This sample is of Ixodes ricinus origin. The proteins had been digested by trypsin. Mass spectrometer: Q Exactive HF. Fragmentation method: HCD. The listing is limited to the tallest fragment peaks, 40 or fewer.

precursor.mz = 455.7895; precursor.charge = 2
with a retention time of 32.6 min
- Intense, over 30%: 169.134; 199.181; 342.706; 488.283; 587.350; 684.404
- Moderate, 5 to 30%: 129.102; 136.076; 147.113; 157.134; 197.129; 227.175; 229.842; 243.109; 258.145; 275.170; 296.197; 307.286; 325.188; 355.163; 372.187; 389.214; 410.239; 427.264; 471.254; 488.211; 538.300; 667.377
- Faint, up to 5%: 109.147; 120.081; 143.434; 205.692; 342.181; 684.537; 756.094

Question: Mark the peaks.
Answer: y1 +K = 147.113, y2 +Q = 275.170, y3 +N = 389.214, y4 +V = 488.283, y5 +V = 587.350, y6 +P = 684.404, y6++ = 342.706, b2 +LL = 227.175, y1-H2O = 129.102, y2-NH3 = 258.145, y3-NH3 = 372.187, y4-NH3 = 471.254, y6-NH3 = 667.377, a2 = 199.181, int. PV-CO = 169.134, int. PV = 197.129, int. NQ = 243.109, int. PVV = 296.197, int. PVVN = 410.239, int. PVVNQ = 538.300

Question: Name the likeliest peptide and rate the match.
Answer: LLPVVNQK [confident, 99%]

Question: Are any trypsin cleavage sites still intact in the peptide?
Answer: Zero.

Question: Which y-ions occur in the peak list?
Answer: y1, y2, y3, y4, y5 and y6.

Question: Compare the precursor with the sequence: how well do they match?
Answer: Computed m/z 455.7897, giving -0.3 ppm error.

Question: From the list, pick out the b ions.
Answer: b2.